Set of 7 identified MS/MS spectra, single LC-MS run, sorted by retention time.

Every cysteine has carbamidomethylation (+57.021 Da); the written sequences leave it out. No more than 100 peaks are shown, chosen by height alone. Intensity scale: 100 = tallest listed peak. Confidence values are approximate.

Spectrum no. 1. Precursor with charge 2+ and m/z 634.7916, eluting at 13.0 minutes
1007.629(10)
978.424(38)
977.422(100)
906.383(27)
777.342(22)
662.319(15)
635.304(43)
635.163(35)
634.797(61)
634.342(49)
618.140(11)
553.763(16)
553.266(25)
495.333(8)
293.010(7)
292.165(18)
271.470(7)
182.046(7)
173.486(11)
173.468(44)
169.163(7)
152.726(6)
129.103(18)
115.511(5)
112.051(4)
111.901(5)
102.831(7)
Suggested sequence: YKAEDEAEASR
Match probability: 99%
Explained peaks: 662.319 = y6, 777.342 = y7 +D, 906.383 = y8 +E, 977.422 = y9 +A, 553.266 = y10++ +K, 292.165 = b2 +YK, 634.797 = prec++, 553.763 = y10++ M+1, 635.304 = prec++ M+1, 978.424 = y9 M+1

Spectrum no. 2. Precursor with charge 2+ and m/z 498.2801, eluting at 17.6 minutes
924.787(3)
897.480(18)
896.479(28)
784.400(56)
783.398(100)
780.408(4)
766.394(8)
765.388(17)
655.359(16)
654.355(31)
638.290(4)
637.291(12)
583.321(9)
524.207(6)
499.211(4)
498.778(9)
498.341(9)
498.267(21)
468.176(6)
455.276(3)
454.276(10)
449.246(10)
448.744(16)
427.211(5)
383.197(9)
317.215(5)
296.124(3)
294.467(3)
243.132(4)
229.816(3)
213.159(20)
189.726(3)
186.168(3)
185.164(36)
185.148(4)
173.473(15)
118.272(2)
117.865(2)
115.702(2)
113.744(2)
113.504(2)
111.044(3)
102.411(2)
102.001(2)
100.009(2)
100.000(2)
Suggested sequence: VLEAEHGLK
Match probability: 99%
Explained peaks: 317.215 = y3 +GLK, 454.276 = y4 +H, 583.321 = y5 +E, 654.355 = y6 +A, 783.398 = y7 +E, 896.479 = y8 +L, 448.744 = y8++, 213.159 = b2 +VL, 765.388 = y7-H2O, 383.197 = y7-H2O++, 185.164 = a2, 243.132 = int. LE, 186.168 = a2 M+1, 449.246 = y8++ M+1, 455.276 = y4 M+1, 655.359 = y6 M+1, 766.394 = y7-H2O M+1, 784.400 = y7 M+1, 897.480 = y8 M+1

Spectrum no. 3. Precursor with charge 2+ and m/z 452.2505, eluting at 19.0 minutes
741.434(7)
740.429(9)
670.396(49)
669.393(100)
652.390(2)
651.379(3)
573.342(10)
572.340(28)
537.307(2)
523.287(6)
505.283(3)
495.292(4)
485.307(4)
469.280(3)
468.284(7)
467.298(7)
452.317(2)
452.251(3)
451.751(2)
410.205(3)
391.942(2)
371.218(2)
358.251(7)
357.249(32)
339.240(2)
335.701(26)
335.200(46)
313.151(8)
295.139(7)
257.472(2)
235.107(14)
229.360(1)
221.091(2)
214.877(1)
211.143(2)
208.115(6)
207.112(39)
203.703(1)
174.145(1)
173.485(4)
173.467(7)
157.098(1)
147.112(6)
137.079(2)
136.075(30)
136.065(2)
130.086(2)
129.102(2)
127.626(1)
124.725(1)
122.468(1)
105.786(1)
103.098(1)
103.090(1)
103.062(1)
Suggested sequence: YAPSQPLK
Match probability: 99%
Explained peaks: 147.112 = y1 +K, 357.249 = y3 +PL, 485.307 = y4 +Q, 572.340 = y5 +S, 669.393 = y6 +P, 335.200 = y6++, 740.429 = y7 +A, 235.107 = b2 +YA, 129.102 = y1-H2O, 130.086 = y1-NH3, 339.240 = y3-H2O, 467.298 = y4-H2O, 468.284 = y4-NH3, 651.379 = y6-H2O, 207.112 = a2, 452.251 = prec++, 211.143 = int. PL, 295.139 = int. PSQ-H2O, 313.151 = int. PSQ, 410.205 = int. PSQP, 523.287 = int. PSQPL, 136.075 = immonium Y, 137.079 = immonium Y M+1, 208.115 = a2 M+1, 335.701 = y6++ M+1, 358.251 = y3 M+1, 573.342 = y5 M+1, 670.396 = y6 M+1, 741.434 = y7 M+1

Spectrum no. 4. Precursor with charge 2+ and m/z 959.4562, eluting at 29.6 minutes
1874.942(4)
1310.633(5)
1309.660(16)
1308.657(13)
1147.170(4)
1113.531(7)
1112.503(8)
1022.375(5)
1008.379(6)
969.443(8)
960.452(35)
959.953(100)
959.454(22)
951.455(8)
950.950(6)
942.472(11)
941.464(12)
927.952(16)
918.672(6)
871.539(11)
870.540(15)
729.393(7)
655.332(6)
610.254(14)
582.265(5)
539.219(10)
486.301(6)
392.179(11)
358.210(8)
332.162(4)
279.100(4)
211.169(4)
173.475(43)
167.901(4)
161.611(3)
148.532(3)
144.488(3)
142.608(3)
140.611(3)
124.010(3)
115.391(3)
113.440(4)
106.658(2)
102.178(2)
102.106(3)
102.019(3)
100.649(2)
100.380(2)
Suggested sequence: DYLM[Oxidation]APVGNPDGADKPNK
Match probability: 90%
Explained peaks: 358.210 = y3 +PNK, 486.301 = y4 +K, 729.393 = y7 +GAD, 941.464 = y9 +PD, 1308.657 = y13, 279.100 = b2 +DY, 392.179 = b3 +L, 539.219 = b4 +M[Oxidation], 610.254 = b5 +A, 655.332 = y6-NH3, 950.950 = prec-NH3++, 959.454 = prec++, 332.162 = int. LM[Oxidation]A, 942.472 = y9 M+1, 951.455 = prec-NH3++ M+1, 1309.660 = y13 M+1

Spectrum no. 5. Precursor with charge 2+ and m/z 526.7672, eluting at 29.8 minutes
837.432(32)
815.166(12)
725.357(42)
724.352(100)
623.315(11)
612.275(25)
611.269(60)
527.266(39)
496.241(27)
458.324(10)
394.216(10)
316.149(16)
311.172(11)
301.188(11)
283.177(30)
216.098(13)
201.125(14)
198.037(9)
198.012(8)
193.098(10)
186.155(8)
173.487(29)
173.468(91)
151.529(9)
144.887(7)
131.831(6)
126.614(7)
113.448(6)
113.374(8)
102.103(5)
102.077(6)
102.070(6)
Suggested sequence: GGTLIDYEGK
Match probability: 90%
Explained peaks: 496.241 = y4, 611.269 = y5 +D, 724.352 = y6 +I, 837.432 = y7 +L, 216.098 = b3 +GGT, 316.149 = y3-NH3, 311.172 = b4-H2O, 612.275 = y5 M+1, 725.357 = y6 M+1

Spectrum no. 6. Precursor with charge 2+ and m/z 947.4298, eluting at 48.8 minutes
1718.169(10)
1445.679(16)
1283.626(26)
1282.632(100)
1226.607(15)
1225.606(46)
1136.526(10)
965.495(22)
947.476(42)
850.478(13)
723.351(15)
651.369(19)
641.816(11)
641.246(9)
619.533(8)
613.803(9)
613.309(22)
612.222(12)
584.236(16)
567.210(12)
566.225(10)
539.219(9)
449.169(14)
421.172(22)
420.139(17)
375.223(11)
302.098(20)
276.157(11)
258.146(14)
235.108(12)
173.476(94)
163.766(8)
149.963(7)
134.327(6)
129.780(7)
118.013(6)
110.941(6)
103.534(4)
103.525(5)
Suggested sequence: GEDFYGPYDAQYLVEK
Match probability: 99%
Explained peaks: 276.157 = y2 +EK, 375.223 = y3 +V, 651.369 = y5 +YL, 850.478 = y7 +AQ, 965.495 = y8 +D, 1225.606 = y10 +PY, 613.309 = y10++, 1282.632 = y11 +G, 641.816 = y11++, 1445.679 = y12 +Y, 723.351 = y12++, 302.098 = b3 +GED, 449.169 = b4 +F, 612.222 = b5 +Y, 258.146 = y2-H2O, 421.172 = a4, 584.236 = a5, 1226.607 = y10 M+1, 1283.626 = y11 M+1

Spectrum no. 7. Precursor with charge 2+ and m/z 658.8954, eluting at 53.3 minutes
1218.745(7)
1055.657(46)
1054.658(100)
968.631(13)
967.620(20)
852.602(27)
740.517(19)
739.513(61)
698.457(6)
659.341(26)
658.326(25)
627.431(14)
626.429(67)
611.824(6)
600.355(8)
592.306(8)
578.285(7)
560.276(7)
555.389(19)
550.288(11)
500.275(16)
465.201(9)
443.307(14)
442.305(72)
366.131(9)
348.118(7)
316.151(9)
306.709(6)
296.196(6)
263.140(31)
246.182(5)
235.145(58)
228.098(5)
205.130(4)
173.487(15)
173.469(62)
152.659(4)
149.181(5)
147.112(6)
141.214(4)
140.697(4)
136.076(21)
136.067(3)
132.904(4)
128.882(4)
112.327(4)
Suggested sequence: VYSDLLALPVVK
Match probability: 99%
Explained peaks: 147.112 = y1 +K, 246.182 = y2 +V, 442.305 = y4 +PV, 555.389 = y5 +L, 626.429 = y6 +A, 739.513 = y7 +L, 852.602 = y8 +L, 967.620 = y9 +D, 1054.658 = y10 +S, 263.140 = b2 +VY, 465.201 = b4 +SD, 578.285 = b5 +L, 600.355 = y11-H2O++, 560.276 = b5-H2O, 235.145 = a2, 550.288 = a5, 296.196 = int. PVV, 316.151 = int. SDL, 366.131 = int. YSD, 136.076 = immonium Y, 443.307 = y4 M+1, 627.431 = y6 M+1, 740.517 = y7 M+1, 968.631 = y9 M+1, 1055.657 = y10 M+1

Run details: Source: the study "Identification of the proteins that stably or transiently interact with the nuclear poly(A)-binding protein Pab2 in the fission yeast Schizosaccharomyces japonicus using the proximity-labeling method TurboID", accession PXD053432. In terms of species, the sample is from Schizosaccharomyces japonicus. The study asks which proteins stably or transiently associate with the nuclear poly(A)-binding protein Pab2 in fission yeast Schizosaccharomyces japonicus, as part of work on Pab2's role in centromeric heterochromatin. Biotinylated proteins from a strain expressing Pab2-TurboID were compared with those from the untagged parental strain. Cells lysed in RIPA buffer; biotinylated proteins captured on streptavidin beads, trypsin-digested, desalted on SOLAµ plates; label-free nanoLC-MS/MS (Easy-nLC 1200, 60-min C18 gradient) on Orbitrap Fusion; MaxQuant search. Cleaved with trypsin. Mass spectrometer Orbitrap Fusion, fragmentation HCD.